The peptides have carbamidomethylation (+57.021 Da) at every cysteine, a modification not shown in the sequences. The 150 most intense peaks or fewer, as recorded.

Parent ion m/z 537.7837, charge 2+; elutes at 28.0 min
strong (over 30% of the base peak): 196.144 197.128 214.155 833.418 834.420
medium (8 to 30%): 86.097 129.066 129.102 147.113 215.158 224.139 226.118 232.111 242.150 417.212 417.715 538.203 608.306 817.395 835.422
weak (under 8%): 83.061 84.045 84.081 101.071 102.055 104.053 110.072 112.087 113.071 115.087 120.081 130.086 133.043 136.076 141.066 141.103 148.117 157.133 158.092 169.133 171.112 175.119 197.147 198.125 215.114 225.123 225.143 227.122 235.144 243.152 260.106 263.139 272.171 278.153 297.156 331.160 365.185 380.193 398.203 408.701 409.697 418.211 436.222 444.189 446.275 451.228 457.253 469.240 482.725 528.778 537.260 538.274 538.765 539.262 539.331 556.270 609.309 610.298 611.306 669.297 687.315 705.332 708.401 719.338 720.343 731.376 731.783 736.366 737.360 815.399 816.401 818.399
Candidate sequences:
#1 QIPQATASMK 0.99
Chemical formula: C45H79N13O15S; Precursor mass error: -1.0 ppm; Species: Homo sapiens; Precursor neutral mass: 1073.553 Da
Fragment assignments: 147.113 (y1) | 278.153 (y2) | 365.185 (y3) | 436.222 (y4) | 608.306 (y6) | 736.366 (y7) | 833.418 (y8) | 417.212 (y8 2+) | 242.150 (b2) | 129.102 (y1-H2O) | 130.086 (y1-NH3) | 418.211 (y4-H2O) | 719.338 (y7-NH3) | 408.701 (y8-NH3 2+) | 224.139 (b2-H2O) | 225.123 (b2-NH3) | 101.071 (a1) | 214.155 (a2) | 528.778 (p-H2O 2+) | 198.125 (int(PQ-CO)) | 226.118 (int(PQ)) | 297.156 (int(PQA)) | 331.160 (int(ATAS)) | 398.203 (int(PQAT)) | 469.240 (int(PQATA)) | 556.270 (int(PQATAS)) | 84.045 (immonium Q-NH3) | 84.081 (immonium K-NH3) | 86.097 (immonium L/I) | 104.053 (immonium M) | 148.117 (y1 M+1) | 215.158 (a2 M+1) | 225.143 (b2-H2O M+1) | 227.122 (int(PQ) M+1) | 243.152 (b2 M+1) | 417.715 (y8 2+ M+1) | 609.309 (y6 M+1) | 720.343 (y7-NH3 M+1) | 834.420 (y8 M+1) | 835.422 (y8 M+2)

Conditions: Source organism: Homo sapiens. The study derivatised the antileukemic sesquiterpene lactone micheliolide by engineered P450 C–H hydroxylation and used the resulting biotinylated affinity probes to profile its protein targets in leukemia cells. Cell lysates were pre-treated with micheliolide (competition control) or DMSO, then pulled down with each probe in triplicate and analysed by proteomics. Sample details: strain: M9-ENL1; material: cell lysate; extract: neutravidin pull-down with biotinylated micheliolide probe. Digest: trypsin. Acquired on Q Exactive Plus with HCD.